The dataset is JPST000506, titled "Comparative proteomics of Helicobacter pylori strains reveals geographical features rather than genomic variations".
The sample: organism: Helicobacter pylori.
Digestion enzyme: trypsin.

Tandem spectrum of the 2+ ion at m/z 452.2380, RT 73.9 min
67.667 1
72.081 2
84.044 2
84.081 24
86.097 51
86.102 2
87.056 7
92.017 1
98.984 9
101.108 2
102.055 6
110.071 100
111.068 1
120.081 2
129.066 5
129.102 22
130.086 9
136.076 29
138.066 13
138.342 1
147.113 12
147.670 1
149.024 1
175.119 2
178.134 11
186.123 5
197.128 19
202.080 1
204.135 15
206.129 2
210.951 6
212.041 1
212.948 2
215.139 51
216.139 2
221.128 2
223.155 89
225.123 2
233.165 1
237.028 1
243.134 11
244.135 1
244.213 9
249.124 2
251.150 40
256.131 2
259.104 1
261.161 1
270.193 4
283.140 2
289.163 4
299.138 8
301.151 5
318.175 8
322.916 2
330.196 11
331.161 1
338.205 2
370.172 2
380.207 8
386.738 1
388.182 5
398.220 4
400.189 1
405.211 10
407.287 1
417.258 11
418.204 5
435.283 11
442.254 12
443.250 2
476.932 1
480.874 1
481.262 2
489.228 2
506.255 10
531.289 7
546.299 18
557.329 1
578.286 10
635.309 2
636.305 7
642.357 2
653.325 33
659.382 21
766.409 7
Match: HIFTSNGK
Assignment confidence: almost certain
Other possibilities: n/a
PTMs: none | Elemental formula: C40H62N12O12 | Order taken from the database: none
Peak identities: 147.113 [y1]; 204.135 [y2]; 318.175 [y3]; 405.211 [y4]; 506.255 [y5]; 653.325 [y6]; 766.409 [y7]; 251.150 [b2]; 398.220 [b3]; 129.102 [y1-18]; 130.086 [y1-17]; 186.123 [y2-18]; 301.151 [y3-17]; 388.182 [y4-17]; 489.228 [y5-17]; 635.309 [y6-18]; 636.305 [y6-17]; 380.207 [b3-18]; 481.262 [b4-18]; 223.155 [a2]; 202.080 [SN internal]; 221.128 [FT-28 internal]; 233.165 [IF-28 internal]; 249.124 [FT internal]; 259.104 [SNG internal]; 261.161 [IF internal]; 84.081 [Imm-K-17]; 86.097 [Imm-L/I]; 87.056 [Imm-N]; 101.108 [Imm-K]; 110.071 [Imm-H]; 120.081 [Imm-F]